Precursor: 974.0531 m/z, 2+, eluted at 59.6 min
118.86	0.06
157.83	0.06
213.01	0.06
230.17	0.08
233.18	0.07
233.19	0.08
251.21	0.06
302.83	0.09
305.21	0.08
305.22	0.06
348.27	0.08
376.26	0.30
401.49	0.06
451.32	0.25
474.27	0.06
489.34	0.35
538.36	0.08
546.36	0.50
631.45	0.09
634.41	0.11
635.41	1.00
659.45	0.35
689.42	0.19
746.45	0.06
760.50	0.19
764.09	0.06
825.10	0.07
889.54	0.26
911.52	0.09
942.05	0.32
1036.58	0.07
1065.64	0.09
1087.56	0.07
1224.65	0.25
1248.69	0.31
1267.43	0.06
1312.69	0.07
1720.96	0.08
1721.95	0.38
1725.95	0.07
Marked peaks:
451.32: y1 +K(+304.21)
538.36: y2 +S
635.41: y3 +P
911.52: y5 +FE
376.26: b1 +(+304.21)-A
489.34: b2 +L
546.36: b3 +G
659.45: b4 +I
760.50: b5 +T
889.54: b6 +E
1036.58: b7 +M(+15.99)
1312.69: b9 +FE
746.45: y4-H2O
1224.65: y8-CH4SO
1248.69: b9-CH4SO
631.45: a4
942.05: parent-CH4SO^2
305.21: intact tag
Possible identities:
1. (+304.21)-ALGITEM(+15.99)FEPSK(+304.21): 0.90
Modified residues: a TMTpro tag on the N-terminus, oxidation on M7 and a TMTpro tag on K12 | Monoisotopic mass: 1946.0680 Da | Matched intensity: 70% | Backbone bonds with an ion: 10 of 11 | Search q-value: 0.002 | From protein: Glia-derived nexin (Serpine2, Q07235) | Taxon: Mus musculus | Precursor neutral mass: 1946.092 Da

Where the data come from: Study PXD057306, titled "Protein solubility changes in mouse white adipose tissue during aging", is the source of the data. Sample species: Mus musculus. The study examines how protein solubility (the insoluble proteome) changes in mouse white adipose tissue with aging. Soluble and insoluble tissue fractions were labeled with 18-plex TMT, pooled into one mix, and analyzed as a series of basic pH reverse phase fractions. Sample details: run type: fraction series; material: white adipose tissue; fraction: basic pH reverse phase fraction 34. Digestion: trypsin. Instrument = Q Exactive HF; fragmentation = HCD.